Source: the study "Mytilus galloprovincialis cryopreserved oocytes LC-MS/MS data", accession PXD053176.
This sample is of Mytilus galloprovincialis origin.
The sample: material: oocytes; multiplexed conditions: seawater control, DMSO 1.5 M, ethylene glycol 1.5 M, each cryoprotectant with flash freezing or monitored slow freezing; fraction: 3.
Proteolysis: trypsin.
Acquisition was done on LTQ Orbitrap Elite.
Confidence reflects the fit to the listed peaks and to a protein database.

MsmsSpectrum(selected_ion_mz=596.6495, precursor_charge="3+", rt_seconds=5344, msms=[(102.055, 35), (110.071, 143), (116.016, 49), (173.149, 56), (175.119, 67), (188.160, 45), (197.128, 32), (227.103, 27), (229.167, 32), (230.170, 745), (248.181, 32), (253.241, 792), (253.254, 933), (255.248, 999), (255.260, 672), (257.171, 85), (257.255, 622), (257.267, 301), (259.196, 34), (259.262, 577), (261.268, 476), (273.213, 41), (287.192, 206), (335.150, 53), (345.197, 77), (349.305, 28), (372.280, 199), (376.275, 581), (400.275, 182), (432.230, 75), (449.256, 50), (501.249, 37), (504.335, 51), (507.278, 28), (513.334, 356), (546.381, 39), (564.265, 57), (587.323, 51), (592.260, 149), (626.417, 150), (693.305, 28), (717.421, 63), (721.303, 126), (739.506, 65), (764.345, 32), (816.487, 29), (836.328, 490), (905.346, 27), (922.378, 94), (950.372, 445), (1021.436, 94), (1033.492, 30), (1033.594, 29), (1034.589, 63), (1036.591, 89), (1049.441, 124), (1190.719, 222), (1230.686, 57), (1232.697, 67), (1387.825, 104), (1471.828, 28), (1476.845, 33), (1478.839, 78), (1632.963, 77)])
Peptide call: (tmt)-DSC(cam)EDNVLLHK(tmt)
Posterior probability: 99%
Modified residues: a TMT 6/10/11-plex tag on the N-terminus, carbamidomethylation on C3 and a TMT 6/10/11-plex tag on K11 | Formula: C70[13C]8H128N18[15N]2O25S | Precursor error: -1.3 ppm | Share of listed intensity explained: 33% | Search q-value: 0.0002 | Protein match: Uncharacterized protein (MGAL_10B021952, A0A8B6G8U4) | Taxon: Mytilus galloprovincialis | Neutral mass: 1786.927 Da
Annotation: 230.170: whole tag; 376.275: y(1); 836.328: b(5); 950.372: b(6); 513.334: y(2); 626.417: y(3); 592.260: b(3); 110.071: imm. H; 721.303: b(4); 1049.441: b(7); 922.378: a(6); 257.171: y(2)^2; 345.197: b(1); 432.230: b(2); 739.506: y(4); 564.265: a(3); 102.055: imm. E; 693.305: a(4)